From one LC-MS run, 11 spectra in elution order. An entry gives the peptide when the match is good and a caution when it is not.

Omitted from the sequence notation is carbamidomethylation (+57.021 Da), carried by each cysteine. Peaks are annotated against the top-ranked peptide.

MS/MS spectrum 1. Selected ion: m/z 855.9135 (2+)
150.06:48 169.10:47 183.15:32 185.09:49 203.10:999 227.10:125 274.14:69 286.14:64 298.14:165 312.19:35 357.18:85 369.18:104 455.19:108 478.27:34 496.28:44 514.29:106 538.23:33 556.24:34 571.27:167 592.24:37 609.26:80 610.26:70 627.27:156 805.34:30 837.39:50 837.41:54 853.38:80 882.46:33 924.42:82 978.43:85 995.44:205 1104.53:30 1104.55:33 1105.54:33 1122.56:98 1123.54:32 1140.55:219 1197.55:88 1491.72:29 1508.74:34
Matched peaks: {"203.10": "b2", "1140.55": "b11", "571.27": "y6", "298.14": "int(APE)", "627.27": "int(PNNETA)", "227.10": "int(PE)", "455.19": "int(PNNE)", "514.29": "b5", "369.18": "int(APEA)", "1122.56": "b11-H2O", "1197.55": "y12", "274.14": "y3", "286.14": "b3-H2O", "185.09": "b2-H2O", "169.10": "int(AP)", "496.28": "b5-H2O", "312.19": "int(TPI)", "556.24": "int(PNNET)", "1508.74": "b15", "1123.54": "b11-NH3", "1491.72": "b15-NH3"}
Leading candidate: TTTPIPNNETAPEAAPS
Probability correct: 0.90

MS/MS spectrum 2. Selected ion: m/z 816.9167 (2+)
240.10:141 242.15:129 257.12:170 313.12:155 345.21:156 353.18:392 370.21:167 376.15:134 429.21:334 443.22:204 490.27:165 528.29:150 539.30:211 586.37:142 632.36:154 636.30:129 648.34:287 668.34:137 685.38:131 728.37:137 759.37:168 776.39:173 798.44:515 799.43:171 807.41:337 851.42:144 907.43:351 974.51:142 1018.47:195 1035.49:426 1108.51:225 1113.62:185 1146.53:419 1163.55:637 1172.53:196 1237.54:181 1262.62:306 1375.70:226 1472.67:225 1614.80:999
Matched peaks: {"1163.55": "y11", "1035.49": "y10", "1146.53": "y11-NH3", "353.18": "b3-NH3", "907.43": "y9", "807.41": "precursor-H2O^2", "1262.62": "y12", "648.34": "y7", "1375.70": "y13", "1018.47": "y10-NH3", "776.39": "y8", "257.12": "b2", "759.37": "y8-NH3", "370.21": "b3", "490.27": "y5", "240.10": "b2-NH3", "242.15": "int(QL)"}
Leading candidate: QQLVQQMQSASGAQK isolated at M+1
Probability correct: 0.99

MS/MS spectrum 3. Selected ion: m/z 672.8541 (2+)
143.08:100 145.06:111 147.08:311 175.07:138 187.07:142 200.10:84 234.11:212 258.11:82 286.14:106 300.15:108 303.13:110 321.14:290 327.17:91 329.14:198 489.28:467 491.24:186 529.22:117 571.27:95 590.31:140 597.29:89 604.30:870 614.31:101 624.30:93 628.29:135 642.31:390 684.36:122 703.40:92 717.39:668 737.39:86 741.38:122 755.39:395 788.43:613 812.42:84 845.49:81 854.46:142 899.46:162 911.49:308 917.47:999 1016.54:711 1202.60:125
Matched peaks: {"755.39": "b8", "642.31": "b7", "147.08": "y2", "911.49": "b10", "321.14": "y4", "234.11": "y3", "491.24": "y6", "854.46": "b9", "590.31": "y7", "529.22": "b6", "303.13": "y4-H2O", "300.15": "int(EGL)", "614.31": "a7", "143.08": "b2", "624.30": "b7-H2O", "703.40": "y8", "737.39": "b8-H2O"}
Leading candidate: AAAEEGLLVGISSGA
Probability correct: 0.99

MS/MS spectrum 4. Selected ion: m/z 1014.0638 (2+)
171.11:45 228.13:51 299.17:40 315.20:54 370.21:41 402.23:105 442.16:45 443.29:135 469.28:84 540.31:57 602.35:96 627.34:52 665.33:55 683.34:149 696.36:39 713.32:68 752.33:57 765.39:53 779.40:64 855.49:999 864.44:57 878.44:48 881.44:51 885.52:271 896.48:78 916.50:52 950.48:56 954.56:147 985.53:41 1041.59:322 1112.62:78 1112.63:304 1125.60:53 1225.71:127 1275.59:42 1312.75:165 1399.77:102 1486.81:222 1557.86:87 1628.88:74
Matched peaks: {"855.49": "y9", "1041.59": "y11", "1112.63": "y12", "1486.81": "y16", "1312.75": "y14", "954.56": "y10", "1225.71": "y13", "402.23": "y4", "1399.77": "y15", "602.35": "y6", "1557.86": "y17", "469.28": "b5", "896.48": "b10-H2O", "1628.88": "y18", "540.31": "b6", "315.20": "y3", "627.34": "b7", "228.13": "int(VQ)", "171.11": "b2", "370.21": "int(VQAA)", "985.53": "b11", "299.17": "int(VQA)", "696.36": "b8-H2O"}
Leading candidate: AVVQAASSSLASVPGVTVSPAK isolated at M+1
Probability correct: 0.99

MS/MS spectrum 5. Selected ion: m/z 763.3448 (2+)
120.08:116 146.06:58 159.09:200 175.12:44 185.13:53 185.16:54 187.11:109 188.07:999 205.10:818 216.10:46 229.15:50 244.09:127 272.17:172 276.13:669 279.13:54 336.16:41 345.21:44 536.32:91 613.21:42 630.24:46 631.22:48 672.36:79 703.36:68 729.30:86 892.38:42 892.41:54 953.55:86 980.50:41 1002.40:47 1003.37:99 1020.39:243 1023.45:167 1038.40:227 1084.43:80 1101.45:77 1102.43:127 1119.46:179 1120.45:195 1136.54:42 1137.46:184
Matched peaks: {"205.10": "y1", "276.13": "y2", "1020.39": "b10-H2O", "1038.40": "b10", "159.09": "imm. W", "1120.45": "b11-NH3", "1137.46": "b11", "1119.46": "b11-H2O", "244.09": "b3", "120.08": "imm. F", "185.13": "int(IA)", "216.10": "a3", "336.16": "int(FST)"}
Leading candidate: GDAFSTDNTEVIAW
Probability correct: 0.90

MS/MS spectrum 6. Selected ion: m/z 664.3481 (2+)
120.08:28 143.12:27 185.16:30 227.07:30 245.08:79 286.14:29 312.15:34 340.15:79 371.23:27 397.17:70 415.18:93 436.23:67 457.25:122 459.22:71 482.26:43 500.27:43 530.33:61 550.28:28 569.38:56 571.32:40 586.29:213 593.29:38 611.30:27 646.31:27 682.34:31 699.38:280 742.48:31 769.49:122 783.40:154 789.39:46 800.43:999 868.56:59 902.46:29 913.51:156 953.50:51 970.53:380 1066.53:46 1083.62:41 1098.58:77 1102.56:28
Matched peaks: {"800.43": "y7", "970.53": "y9", "699.38": "y6", "586.29": "y5", "913.51": "y8", "783.40": "y7-NH3", "457.25": "y4", "415.18": "b4", "340.15": "b3-H2O", "245.08": "b2", "1098.58": "b10", "397.17": "b4-H2O", "953.50": "y9-NH3", "1083.62": "y10", "227.07": "b2-H2O", "286.14": "int(DLG)", "611.30": "b6-H2O"}
Leading candidate: EDLGITLEARPN
Probability correct: 0.99

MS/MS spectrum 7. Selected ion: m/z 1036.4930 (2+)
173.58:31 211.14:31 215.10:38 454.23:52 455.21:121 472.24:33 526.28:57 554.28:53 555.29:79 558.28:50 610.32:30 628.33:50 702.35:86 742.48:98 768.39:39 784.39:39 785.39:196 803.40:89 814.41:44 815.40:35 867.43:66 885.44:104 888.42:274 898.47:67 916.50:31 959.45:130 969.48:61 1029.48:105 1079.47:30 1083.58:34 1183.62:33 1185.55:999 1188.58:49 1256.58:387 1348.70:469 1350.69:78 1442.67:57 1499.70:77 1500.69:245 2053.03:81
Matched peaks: {"1185.55": "y12", "1256.58": "y13", "888.42": "y9", "959.45": "y10", "885.44": "b9", "867.43": "b9-H2O", "1442.67": "y14", "454.23": "b5-H2O", "628.33": "b7", "814.41": "b8", "215.10": "b2", "472.24": "b5", "610.32": "b7-H2O"}
Leading candidate: DVLSGVGWAPEAPSGQAGSER isolated at M+2
Probability correct: 0.90

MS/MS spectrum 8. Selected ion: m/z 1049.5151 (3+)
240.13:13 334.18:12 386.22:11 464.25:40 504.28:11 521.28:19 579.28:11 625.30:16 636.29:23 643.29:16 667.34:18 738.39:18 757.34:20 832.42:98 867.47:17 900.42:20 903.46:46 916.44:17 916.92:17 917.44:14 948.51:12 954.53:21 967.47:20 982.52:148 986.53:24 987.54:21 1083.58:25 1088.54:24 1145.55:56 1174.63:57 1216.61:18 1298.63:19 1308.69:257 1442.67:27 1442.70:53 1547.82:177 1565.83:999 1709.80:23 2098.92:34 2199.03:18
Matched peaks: {"832.42": "y8", "1145.55": "y12", "1442.70": "y15", "903.46": "y9", "464.25": "y4", "1088.54": "y11", "636.29": "y6", "2199.03": "y22", "738.39": "b7", "1216.61": "y13", "667.34": "b6", "948.51": "b9", "334.18": "b3", "504.28": "b5", "579.28": "y5"}
Leading candidate: LGYVAYAPLPDSTLENPEAGGQAPVGN[+0.9840]GPYK
Probability correct: 0.90

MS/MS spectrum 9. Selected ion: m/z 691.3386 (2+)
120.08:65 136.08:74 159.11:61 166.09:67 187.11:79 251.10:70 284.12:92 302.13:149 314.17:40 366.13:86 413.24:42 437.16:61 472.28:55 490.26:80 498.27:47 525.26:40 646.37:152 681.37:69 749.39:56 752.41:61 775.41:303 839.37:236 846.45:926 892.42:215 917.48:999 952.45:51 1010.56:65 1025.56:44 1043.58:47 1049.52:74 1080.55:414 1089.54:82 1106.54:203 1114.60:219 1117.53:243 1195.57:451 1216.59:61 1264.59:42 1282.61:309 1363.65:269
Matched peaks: {"839.37": "y7", "1106.54": "y10", "1049.52": "y9", "120.08": "imm. F", "952.45": "y8", "525.26": "y9^2"}
Leading candidate: QFGPIFEEASEK
Probability correct: 0.70

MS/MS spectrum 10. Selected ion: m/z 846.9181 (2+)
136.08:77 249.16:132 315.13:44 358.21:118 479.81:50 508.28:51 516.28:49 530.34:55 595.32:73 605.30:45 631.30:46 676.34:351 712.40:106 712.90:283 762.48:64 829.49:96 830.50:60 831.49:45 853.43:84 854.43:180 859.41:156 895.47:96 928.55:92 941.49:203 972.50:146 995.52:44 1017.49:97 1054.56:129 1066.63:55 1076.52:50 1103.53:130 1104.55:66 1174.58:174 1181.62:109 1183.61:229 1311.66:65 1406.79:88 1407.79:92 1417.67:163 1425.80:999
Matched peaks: {"676.34": "b6", "1183.61": "b11", "941.49": "b9", "1054.56": "b10", "1017.49": "y10", "853.43": "b8-NH3", "1311.66": "b13", "508.28": "int(PPAIE)", "605.30": "b5"}
Leading candidate: RSFDVAPPAIEAGSEF
Probability correct: 0.90

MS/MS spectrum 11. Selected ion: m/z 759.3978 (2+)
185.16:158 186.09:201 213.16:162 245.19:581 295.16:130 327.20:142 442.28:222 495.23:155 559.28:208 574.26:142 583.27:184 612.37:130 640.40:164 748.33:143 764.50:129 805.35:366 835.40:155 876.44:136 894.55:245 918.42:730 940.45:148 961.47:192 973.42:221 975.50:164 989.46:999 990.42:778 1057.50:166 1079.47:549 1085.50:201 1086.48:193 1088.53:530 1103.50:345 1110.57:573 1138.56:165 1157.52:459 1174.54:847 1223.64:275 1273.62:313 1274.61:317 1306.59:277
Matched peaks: {"1174.54": "b12", "990.42": "b10", "245.19": "y2", "1157.52": "b12-NH3", "1103.50": "b11", "1273.62": "b13", "1085.50": "b11-H2O", "186.09": "b2", "1086.48": "b11-NH3", "574.26": "b6"}
Leading candidate: ANPSGFTEEGLAVIL
Probability correct: 0.90

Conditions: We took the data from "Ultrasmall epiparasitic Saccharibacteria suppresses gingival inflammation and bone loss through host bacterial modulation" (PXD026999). Sample organism: Schaalia odontolytica. The study asks how association with the ultrasmall epibiont Saccharibacteria (TM7) changes its host bacterium Schaalia odontolytica XH001 and its ability to induce periodontal inflammation. Cell wall proteomes of XH001 cultures with and without the TM7 epibiont (5 biological replicates each) were compared by nanoLC-MS/MS. Conditions of this sample: material: cell wall; medium: brain heart infusion (BHI) broth; time: 24 h growth; extract: mutanolysin-released cell wall proteins. Proteins were cut into peptides with trypsin. Spectra were acquired on Orbitrap Fusion.